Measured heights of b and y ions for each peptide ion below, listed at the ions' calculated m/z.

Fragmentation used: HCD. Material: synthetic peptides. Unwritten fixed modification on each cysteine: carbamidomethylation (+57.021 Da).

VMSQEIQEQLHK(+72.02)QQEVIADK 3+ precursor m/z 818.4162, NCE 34
[
1. 147.113	610 (y1)
2. 231.116	579 (b2)
3. 262.140	549 (y2)
4. 318.148	131 (b3)
5. 333.177	999 (y3)
6. 446.261	599 (y4)
7. 545.329	219 (y5)
8. 634.336	279 (y10²⁺)
9. 674.372	152 (y6)
10. 802.430	262 (y7)
11. 883.458	329 (y14²⁺)
12. 930.489	255 (y8)
13. 940.000	339 (y15²⁺)
14. 1004.521	384 (y16²⁺)
15. 1061.036	130 (b17²⁺)
16. 1112.066	417 (y18²⁺)
17. 1130.605	408 (y9)
18. 1177.586	76 (y19²⁺)
19. 1267.664	538 (y10)
20. 1380.748	205 (y11)
21. 1637.849	78 (y13)
22. 1765.908	67 (y14)
]

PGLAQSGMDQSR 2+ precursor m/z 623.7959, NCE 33
[
1. 155.081	494 (b2)
2. 175.119	999 (y1)
3. 268.166	299 (b3)
4. 339.203	236 (b4)
5. 390.210	287 (y3)
6. 454.698	103 (y8²⁺)
7. 554.293	173 (b6)
8. 575.269	690 (y11²⁺)
9. 693.298	201 (y6)
10. 780.331	545 (y7)
11. 908.389	376 (y8)
12. 979.426	552 (y9)
13. 1092.510	204 (y10)
14. 1149.532	269 (y11)
]

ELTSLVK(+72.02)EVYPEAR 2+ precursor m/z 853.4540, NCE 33
[
1. 175.119	139 (y1)
2. 243.134	158 (b2)
3. 246.156	248 (y2)
4. 344.182	42 (b3)
5. 375.199	17 (y3)
6. 431.214	66 (b4)
7. 432.217	6 (y7²⁺)
8. 472.251	561 (y4)
9. 532.275	19 (y8²⁺)
10. 544.298	57 (b5)
11. 581.809	8 (y9²⁺)
12. 635.315	469 (y5)
13. 643.366	37 (b6)
14. 734.383	318 (y6)
15. 843.482	28 (b7)
16. 863.426	576 (y7)
17. 972.525	26 (b8)
18. 1063.542	999 (y8)
19. 1162.610	712 (y9)
20. 1275.694	188 (y10)
21. 1362.726	201 (y11)
22. 1463.774	110 (y12)
]

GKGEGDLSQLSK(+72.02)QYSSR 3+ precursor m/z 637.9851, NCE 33
[
1. 175.119	165 (y1)
2. 186.124	82 (b2)
3. 262.151	92 (y2)
4. 349.183	259 (y3)
5. 372.188	67 (b4)
6. 372.680	42 (b8²⁺)
7. 420.714	65 (y6²⁺)
8. 429.209	19 (b5)
9. 464.230	35 (y7²⁺)
10. 512.246	567 (y4)
11. 520.772	19 (y8²⁺)
12. 544.236	145 (b6)
13. 628.318	17 (y10²⁺)
14. 640.305	746 (y5)
15. 657.320	190 (b7)
16. 744.352	93 (b8)
17. 840.421	437 (y6)
18. 872.411	330 (b9)
19. 927.453	999 (y7)
20. 985.495	96 (b10)
21. 1040.537	405 (y8)
22. 1072.527	83 (b11)
23. 1168.596	42 (y9)
24. 1255.628	20 (y10)
25. 1272.643	25 (b12)
]

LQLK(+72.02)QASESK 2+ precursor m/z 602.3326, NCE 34
[
1. 147.113	302 (y1)
2. 234.145	278 (y2)
3. 242.150	727 (b2)
4. 355.234	78 (b3)
5. 363.187	58 (y3)
6. 425.219	34 (y7²⁺)
7. 450.219	237 (y4)
8. 481.761	45 (y8²⁺)
9. 521.257	396 (y5)
10. 555.350	26 (b4)
11. 649.315	327 (y6)
12. 849.431	598 (y7)
13. 962.515	999 (y8)
14. 1090.574	53 (y9)
]

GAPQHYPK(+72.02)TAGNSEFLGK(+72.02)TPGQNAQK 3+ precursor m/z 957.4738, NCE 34
[
1. 129.066	17 (b2)
2. 147.113	35 (y1)
3. 226.119	55 (b3)
4. 275.171	30 (y2)
5. 346.208	57 (y3)
6. 354.177	27 (b4)
7. 371.696	61 (y7²⁺)
8. 422.220	25 (y8²⁺)
9. 460.251	148 (y4)
10. 491.236	63 (b5)
11. 526.762	28 (b9²⁺)
12. 562.280	28 (b10²⁺)
13. 588.310	24 (y5)
14. 645.331	116 (y6)
15. 654.299	253 (b6)
16. 691.328	31 (b13²⁺)
17. 742.384	999 (y7)
18. 843.432	379 (y8)
19. 951.468	84 (b8)
20. 1043.548	111 (y9)
21. 1052.516	60 (b9)
22. 1100.569	357 (y10)
23. 1123.553	86 (b10)
24. 1180.575	32 (b11)
25. 1213.654	111 (y11)
26. 1294.617	41 (b12)
27. 1360.722	64 (y12)
28. 1510.692	57 (b14)
29. 1657.760	41 (b15)
]

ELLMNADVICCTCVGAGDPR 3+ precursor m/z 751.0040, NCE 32
[
1. 175.119	243 (y1)
2. 243.134	206 (b2)
3. 272.172	999 (y2)
4. 444.220	75 (y4)
5. 515.257	46 (y5)
6. 572.279	208 (y6)
7. 601.301	12 (b5)
8. 671.347	46 (y7)
9. 787.365	88 (b7)
10. 831.378	35 (y8)
11. 886.434	78 (b8)
12. 932.425	72 (y9)
13. 999.518	66 (b9)
14. 1092.456	14 (y10)
15. 1159.549	19 (b10)
]

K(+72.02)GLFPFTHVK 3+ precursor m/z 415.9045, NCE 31
[
1. 147.113	226 (y1)
2. 192.124	46 (y3²⁺)
3. 242.648	79 (y4²⁺)
4. 246.181	124 (y2)
5. 258.145	308 (b2)
6. 364.708	180 (y6²⁺)
7. 371.229	999 (b3)
8. 383.240	152 (y3)
9. 432.237	23 (b7²⁺)
10. 438.242	44 (y7²⁺)
11. 484.288	315 (y4)
12. 518.297	370 (b4)
13. 615.350	70 (b5)
14. 631.356	420 (y5)
15. 728.409	320 (y6)
16. 762.419	3 (b6)
17. 875.477	4 (y7)
]

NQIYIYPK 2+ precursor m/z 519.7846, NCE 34
[
1. 147.113	212 (y1)
2. 243.109	451 (b2)
3. 244.166	999 (y2)
4. 342.192	12 (y5²⁺)
5. 356.193	119 (b3)
6. 407.229	514 (y3)
7. 519.256	40 (b4)
8. 520.313	163 (y4)
9. 632.340	17 (b5)
10. 683.376	496 (y5)
11. 795.404	13 (b6)
12. 796.460	229 (y6)
13. 924.519	12 (y7)
]

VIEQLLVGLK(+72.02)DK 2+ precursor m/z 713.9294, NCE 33
[
1. 147.113	120 (y1)
2. 213.160	442 (b2)
3. 262.140	135 (y2)
4. 342.202	130 (b3)
5. 462.256	339 (y3)
6. 470.261	206 (b4)
7. 575.340	116 (y4)
8. 583.345	151 (b5)
9. 632.361	999 (y5)
10. 696.429	57 (b6)
11. 731.430	772 (y6)
12. 844.514	709 (y7)
13. 957.598	438 (y8)
14. 1085.656	212 (y9)
15. 1214.699	497 (y10)
16. 1327.783	51 (y11)
]

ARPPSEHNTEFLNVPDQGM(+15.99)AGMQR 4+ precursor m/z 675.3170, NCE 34
[
1. 175.119	282 (y1)
2. 228.146	159 (b2)
3. 303.178	42 (y2)
4. 355.160	27 (y6²⁺)
5. 388.196	64 (b7²⁺)
6. 434.218	47 (y3)
7. 445.217	156 (b8²⁺)
8. 491.239	275 (y4)
9. 495.741	171 (b9²⁺)
10. 553.740	351 (y10²⁺)
11. 560.263	832 (b10²⁺)
12. 562.277	324 (y5)
13. 633.797	999 (b11²⁺)
14. 638.326	74 (b6)
15. 660.295	38 (y12²⁺)
16. 663.985	35 (b18³⁺)
17. 690.339	342 (b12²⁺)
18. 709.312	71 (y6)
19. 747.360	730 (b13²⁺)
20. 766.333	268 (y7)
21. 775.385	90 (b7)
22. 796.894	232 (b14²⁺)
23. 824.374	28 (y22³⁺)
24. 845.421	25 (b15²⁺)
25. 889.427	91 (b8)
26. 894.392	121 (y8)
27. 990.475	38 (b9)
28. 1009.419	129 (y9)
29. 1106.472	382 (y10)
30. 1119.518	111 (b10)
31. 1266.586	113 (b11)
32. 1379.670	35 (b12)
33. 1493.713	26 (b13)
]